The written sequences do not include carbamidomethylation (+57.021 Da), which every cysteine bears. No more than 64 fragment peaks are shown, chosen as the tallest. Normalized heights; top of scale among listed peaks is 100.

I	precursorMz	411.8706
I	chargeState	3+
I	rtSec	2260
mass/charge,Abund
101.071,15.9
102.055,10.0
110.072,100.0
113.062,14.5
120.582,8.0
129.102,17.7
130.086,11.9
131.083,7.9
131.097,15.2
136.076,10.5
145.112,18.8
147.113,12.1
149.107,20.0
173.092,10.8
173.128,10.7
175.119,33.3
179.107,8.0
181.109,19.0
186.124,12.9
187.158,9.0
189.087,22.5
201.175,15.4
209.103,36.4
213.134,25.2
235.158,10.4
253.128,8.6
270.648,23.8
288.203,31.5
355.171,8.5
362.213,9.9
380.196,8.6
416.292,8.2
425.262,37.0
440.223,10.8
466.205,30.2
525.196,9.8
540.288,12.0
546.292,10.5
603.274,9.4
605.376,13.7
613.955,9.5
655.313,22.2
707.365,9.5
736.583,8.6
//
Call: HAEQLDDHIR
Probability: 0.99
Runners-up: none in contention
Mods: none
Molecular formula: C51H80N18O18
Calculated mass: 1232.5898 Da
Error: +0.1 ppm
Share of listed intensity explained: 54%
Observed mass: 1232.590 Da
Stretches of unproven order: H1-A2, E3-Q4
Matched peaks:
101.071  imm. Q
102.055  imm. E
110.072  imm. H
175.119  y1
181.109  a2
209.103  b2
213.134  y3 2+
270.648  y4 2+
288.203  y2
425.262  y3
440.223  y7-NH3 2+
466.205  b4
540.288  y4
655.313  y5

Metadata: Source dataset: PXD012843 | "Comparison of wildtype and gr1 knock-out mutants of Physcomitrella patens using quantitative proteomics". The sample analysed here came from Physcomitrium patens. Recorded for this sample: material: protonema; treatment: low light; mixed genotypes: wild type background (plastid roGFP2 sensor line) and gr1 knockout. enzyme=trypsin. Precursors were fragmented using HCD; instrument: Q Exactive.